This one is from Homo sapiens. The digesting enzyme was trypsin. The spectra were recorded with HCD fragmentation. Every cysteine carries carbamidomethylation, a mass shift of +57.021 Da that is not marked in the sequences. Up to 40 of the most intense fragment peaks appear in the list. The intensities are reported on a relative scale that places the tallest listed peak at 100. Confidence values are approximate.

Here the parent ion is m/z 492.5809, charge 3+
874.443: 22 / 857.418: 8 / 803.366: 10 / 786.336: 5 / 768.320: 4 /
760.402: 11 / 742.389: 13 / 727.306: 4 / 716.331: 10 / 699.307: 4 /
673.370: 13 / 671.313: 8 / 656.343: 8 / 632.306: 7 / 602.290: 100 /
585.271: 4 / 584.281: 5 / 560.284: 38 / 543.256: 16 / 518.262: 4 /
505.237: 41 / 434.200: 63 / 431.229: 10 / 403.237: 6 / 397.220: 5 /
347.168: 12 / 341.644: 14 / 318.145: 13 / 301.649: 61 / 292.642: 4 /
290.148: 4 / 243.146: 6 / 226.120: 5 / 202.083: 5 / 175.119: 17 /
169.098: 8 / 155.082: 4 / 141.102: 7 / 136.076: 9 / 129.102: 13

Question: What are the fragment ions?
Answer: 136.076 (imm. Y), 141.102 (int. PA-CO), 155.082 (int. PG), 169.098 (int. PA), 175.119 (y(1)), 202.083 (int. SN), 226.120 (b(2)-NH3), 243.146 (b(2)), 290.148 (y(2)), 292.642 (y(6)-H2O 2+), 301.649 (y(6) 2+), 318.145 (int. PGY), 347.168 (y(3)), 397.220 (b(4)), 431.229 (int. PGYL), 434.200 (y(4)), 505.237 (y(5)), 518.262 (int. PGYLS), 543.256 (b(5)-NH3), 560.284 (b(5)), 584.281 (y(6)-H2O), 602.290 (y(6)), 632.306 (int. PGYLSN), 656.343 (b(6)-NH3), 673.370 (b(6)), 699.307 (y(7)-NH3), 716.331 (y(7)), 742.389 (b(7)-H2O), 760.402 (b(7)), 786.336 (y(8)-NH3), 803.366 (y(8)), 857.418 (b(8)-NH3), 874.443 (b(8))

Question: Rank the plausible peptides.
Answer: KNPGYLSNPASGDR
Certainty: confident, 99%

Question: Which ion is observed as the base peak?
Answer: Ion y(6) is the peak at m/z 602.290: the last 6 residues (PASGDR), charge 1+.

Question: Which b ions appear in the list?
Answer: b2, b4, b5, b6, b7 and b8.

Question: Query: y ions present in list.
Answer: y1, y2, y3, y4, y5, y6, y7 and y8.